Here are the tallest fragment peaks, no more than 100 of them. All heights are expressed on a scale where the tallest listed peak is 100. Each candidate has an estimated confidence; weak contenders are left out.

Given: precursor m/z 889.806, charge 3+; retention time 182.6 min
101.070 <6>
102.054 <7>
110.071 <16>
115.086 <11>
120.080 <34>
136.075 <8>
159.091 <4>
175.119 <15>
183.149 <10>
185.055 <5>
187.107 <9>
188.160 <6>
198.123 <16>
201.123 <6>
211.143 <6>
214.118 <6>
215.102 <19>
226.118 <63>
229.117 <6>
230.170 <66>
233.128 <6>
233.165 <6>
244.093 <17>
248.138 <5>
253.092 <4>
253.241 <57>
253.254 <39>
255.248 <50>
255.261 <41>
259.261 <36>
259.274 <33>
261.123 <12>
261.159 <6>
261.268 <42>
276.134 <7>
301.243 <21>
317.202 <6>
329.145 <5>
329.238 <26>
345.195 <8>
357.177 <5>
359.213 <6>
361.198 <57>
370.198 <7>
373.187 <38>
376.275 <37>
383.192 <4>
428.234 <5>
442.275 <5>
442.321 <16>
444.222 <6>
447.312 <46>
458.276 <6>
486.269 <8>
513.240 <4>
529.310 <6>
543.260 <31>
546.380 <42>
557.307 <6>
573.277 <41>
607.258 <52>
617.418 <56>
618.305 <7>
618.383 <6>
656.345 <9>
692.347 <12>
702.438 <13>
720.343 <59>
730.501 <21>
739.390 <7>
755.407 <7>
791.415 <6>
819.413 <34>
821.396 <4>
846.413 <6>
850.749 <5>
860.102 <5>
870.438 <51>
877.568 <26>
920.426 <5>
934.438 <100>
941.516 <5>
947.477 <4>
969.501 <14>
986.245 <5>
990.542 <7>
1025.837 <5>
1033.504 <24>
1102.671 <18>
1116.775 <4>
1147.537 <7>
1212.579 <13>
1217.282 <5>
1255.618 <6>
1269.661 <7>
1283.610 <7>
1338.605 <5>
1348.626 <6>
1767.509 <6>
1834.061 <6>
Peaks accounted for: immonium Q = 101.070 | immonium E = 102.054 | immonium F = 120.080 | tag ion = 230.170 | a1+ = 317.202 | internal DVN = 329.145 | b1+ = 345.195 | internal PQF = 373.187 | y1+ = 376.275 | b2-CH4SO+ = 428.234 | internal FAPQ = 444.222 | y2+ = 447.312 | internal PQFL = 486.269 | b3-CH4SO+ = 543.260 | y3+ = 546.380 | internal PQFLA = 557.307 | b3+ = 607.258 | y4+ = 617.418 | b4-CH4SO+ = 656.345 | a4+ = 692.347 | b4+ = 720.343 | y5+ = 730.501 | b5-CH4SO+ = 755.407 | a5+ = 791.415 | b5+ = 819.413 | b6-CH4SO+ = 870.438 | y6+ = 877.568 | b6+ = 934.438 | b7-CH4SO+ = 969.501 | b7+ = 1033.504 | y8+ = 1102.671 | b8+ = 1147.537
Sequence: (+229.16)-DM(+15.99)DIVDVNEAFAPQFLAVAK(+229.16) [0.99]
PTMs: a TMT 6/10/11-plex tag on the N-terminus, oxidation on M2 and a TMT 6/10/11-plex tag on K20
Calculated mass: 2666.4031 Da
Intensity explained: 48%
Bonds covered: 14 of 19
Precursor neutral mass: 2666.396 Da

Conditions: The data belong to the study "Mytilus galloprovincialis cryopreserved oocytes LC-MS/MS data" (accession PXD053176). In terms of species, the sample is from Mytilus galloprovincialis. Conditions of this sample: material: oocytes; multiplexed conditions: seawater control, DMSO 1.5 M, ethylene glycol 1.5 M, each cryoprotectant with flash freezing or monitored slow freezing; fraction: 5. The protease here was trypsin. The experiment used LTQ Orbitrap Elite as its mass spectrometer.